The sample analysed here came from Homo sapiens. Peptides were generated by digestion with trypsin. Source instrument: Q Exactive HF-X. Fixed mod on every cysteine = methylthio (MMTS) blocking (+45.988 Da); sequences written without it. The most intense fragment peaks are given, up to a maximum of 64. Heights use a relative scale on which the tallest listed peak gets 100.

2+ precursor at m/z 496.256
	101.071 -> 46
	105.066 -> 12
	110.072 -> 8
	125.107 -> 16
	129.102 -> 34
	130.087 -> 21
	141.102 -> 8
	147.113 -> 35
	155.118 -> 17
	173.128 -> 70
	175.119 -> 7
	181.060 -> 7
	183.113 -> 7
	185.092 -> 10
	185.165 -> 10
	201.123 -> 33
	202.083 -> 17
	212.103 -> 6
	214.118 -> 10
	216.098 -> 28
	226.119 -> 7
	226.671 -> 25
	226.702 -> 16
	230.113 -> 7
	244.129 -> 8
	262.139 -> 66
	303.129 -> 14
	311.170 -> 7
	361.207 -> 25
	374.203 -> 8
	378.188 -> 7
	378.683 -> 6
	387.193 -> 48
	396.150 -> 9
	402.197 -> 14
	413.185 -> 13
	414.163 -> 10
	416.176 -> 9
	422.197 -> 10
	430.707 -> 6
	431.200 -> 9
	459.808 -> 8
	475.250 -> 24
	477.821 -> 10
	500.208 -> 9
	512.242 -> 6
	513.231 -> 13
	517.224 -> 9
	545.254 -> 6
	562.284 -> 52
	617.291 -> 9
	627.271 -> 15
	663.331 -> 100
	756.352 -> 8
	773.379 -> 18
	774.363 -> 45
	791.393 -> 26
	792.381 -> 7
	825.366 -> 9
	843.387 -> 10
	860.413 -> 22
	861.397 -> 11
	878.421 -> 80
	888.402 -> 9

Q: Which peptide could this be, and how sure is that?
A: LSQTSNVDK 99%

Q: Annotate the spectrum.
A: 101.071: immonium Q; 129.102: y1-H2O; 130.087: y1-NH3; 147.113: y1; 173.128: a2; 183.113: b2-H2O; 201.123: b2; 202.083: int SN; 212.103: int QT-H2O; 214.118: int NV; 216.098: int SQ; 230.113: int QT; 244.129: y2-H2O; 262.139: y2; 303.129: int TSN; 311.170: b3-H2O; 361.207: y3; 387.193: y7-H2O++; 402.197: int TSNV; 416.176: int SNVD; 430.707: y8-H2O++; 431.200: y8-NH3++; 475.250: y4; 545.254: y5-NH3; 562.284: y5; 663.331: y6; 773.379: y7-H2O; 774.363: y7-NH3; 791.393: y7; 860.413: y8-H2O; 861.397: y8-NH3; 878.421: y8

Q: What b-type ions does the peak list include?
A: b2.

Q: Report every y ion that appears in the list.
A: y1, y2, y3, y4, y5, y6, y7 and y8.

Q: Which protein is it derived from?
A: Proliferating cell nuclear antigen (PCNA, P12004), residues 182 to 190.

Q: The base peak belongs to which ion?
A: m/z 663.331 is y6: the last 6 residues (TSNVDK), charge 1+.